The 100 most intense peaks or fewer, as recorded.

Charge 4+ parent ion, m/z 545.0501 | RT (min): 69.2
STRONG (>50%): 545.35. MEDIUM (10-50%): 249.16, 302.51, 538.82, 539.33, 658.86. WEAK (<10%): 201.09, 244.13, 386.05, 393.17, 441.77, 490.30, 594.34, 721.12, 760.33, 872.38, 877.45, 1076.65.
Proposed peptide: AEASATLTVQEPPHFVVKPR (fairly confident, 90%)
Mods: none
Chemical formula: C98H157N27O29
Calculated mass: 2176.1641 Da
Intensity explained: 43%
Bond coverage: 5 of 19
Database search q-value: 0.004
Precursor neutral mass: 2176.171 Da
Order not shown by the fragments: A1-E2, A3-E11, F15-R20
Peak labels: [(201.09, "b2"), (244.13, "a3"), (249.16, "y6^3"), (441.77, "y7^2"), (490.30, "y8^2"), (538.82, "y9^2"), (539.33, "y9^2 13C"), (594.34, "y10-18^2"), (658.86, "y11-17^2"), (1076.65, "y9")]

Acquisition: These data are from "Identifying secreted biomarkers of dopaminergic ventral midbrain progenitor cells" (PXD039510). Sample from Homo sapiens. Experimental condition: method: label-free LC-MS/MS, Q Exactive HF-X. The digesting enzyme was trypsin. Fragmentation by HCD.